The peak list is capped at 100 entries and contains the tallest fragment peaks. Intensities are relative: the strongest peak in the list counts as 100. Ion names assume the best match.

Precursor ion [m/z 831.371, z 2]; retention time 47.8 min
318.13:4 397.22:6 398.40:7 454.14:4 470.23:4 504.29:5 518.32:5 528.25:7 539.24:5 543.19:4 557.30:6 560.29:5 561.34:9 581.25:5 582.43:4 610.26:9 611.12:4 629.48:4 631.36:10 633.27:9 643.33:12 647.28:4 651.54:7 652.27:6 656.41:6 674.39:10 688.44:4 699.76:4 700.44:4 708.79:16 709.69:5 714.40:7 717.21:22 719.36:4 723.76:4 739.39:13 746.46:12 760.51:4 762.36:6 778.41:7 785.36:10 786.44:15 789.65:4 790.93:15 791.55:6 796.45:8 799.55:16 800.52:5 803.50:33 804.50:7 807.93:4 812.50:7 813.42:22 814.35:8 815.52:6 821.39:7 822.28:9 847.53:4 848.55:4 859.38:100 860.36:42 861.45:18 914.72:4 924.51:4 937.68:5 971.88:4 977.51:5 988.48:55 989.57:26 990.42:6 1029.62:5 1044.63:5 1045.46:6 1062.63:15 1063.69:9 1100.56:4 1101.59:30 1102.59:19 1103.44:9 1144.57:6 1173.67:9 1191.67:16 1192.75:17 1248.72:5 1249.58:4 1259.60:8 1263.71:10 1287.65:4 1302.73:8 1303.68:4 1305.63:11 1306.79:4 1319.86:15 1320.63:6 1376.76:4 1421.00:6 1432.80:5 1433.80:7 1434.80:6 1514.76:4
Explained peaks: 518.32 (y4) | 647.28 (y5) | 762.36 (y6) | 859.38 (y7) | 988.48 (y8) | 1101.59 (y9) | 1248.72 (y10) | 1305.63 (y11) | 746.46 (y13^2+) | 561.34 (b6) | 674.39 (b7) | 803.50 (b8) | 1144.57 (b11) | 1259.60 (b12) | 1287.65 (y11-18) | 543.19 (b6-18) | 656.41 (b7-18) | 785.36 (b8-18) | 822.28 (p-18^2+) | 804.50 (b8 isotope) | 860.36 (y7 isotope) | 989.57 (y8 isotope) | 1102.59 (y9 isotope) | 1249.58 (y10 isotope) | 1306.79 (y11 isotope)
Rank 1: AVADGM(+15.99)IEPDEDVER
Reliability: near certain
PTMs: oxidation on M6 | Elemental formula: C67H108N18O29S | Matched intensity: 43% | Cleavages seen: 10 of 14 | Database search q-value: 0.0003 | Organism: Bacillus subtilis | Neutral mass: 1660.727 Da | Stretches of unproven order: A1-V2, A3-D4, V13-R15

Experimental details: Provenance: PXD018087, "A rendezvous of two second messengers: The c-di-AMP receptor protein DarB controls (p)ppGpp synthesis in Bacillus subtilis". Source organism: Bacillus subtilis subsp. subtilis str. 168. Experimental condition: strain: 168; material: affinity pull-down eluate; extract: SDS-PAGE gel band, in-gel trypsin digest. Peptides were produced with trypsin as the protease. Which fragmentation method? CID. Fragment masses are of low resolution, good to about 0.5 m/z.